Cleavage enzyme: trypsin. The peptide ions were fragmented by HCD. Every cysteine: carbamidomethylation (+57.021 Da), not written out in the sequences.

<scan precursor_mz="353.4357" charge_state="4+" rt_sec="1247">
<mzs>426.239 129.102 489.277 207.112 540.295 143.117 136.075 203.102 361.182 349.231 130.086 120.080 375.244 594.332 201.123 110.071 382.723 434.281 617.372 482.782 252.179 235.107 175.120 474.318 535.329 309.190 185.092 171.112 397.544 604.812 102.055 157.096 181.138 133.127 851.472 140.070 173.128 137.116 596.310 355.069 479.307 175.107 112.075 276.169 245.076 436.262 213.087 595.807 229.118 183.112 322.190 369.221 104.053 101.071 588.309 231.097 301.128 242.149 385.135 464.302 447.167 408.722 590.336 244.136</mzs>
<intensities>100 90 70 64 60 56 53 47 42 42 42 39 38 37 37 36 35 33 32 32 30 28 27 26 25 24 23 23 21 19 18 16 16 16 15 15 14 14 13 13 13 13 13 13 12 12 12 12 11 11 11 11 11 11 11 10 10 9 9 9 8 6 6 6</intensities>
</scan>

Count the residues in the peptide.
It contains 12 residues.

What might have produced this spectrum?
TTEDLSFKKGER
Est. probability: 98%

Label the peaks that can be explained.
175.120: y1+ | 361.182: y3+ | 489.277: y4+ | 617.372: y5+ | 309.190: y5++ | 382.723: y6++ | 851.472: y7+ | 426.239: y7++ | 482.782: y8++ | 322.190: y8+++ | 540.295: y9++ | 604.812: y10++ | 203.102: b2+ | 447.167: b4+ | 595.807: y10-H2O++ | 185.092: b2-H2O+ | 175.107: a2+ | 102.055: imm(E) | 120.080: imm(F) | 596.310: y10-H2O++ iso1

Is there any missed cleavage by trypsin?
Total missed: 2 (after K8 and K9).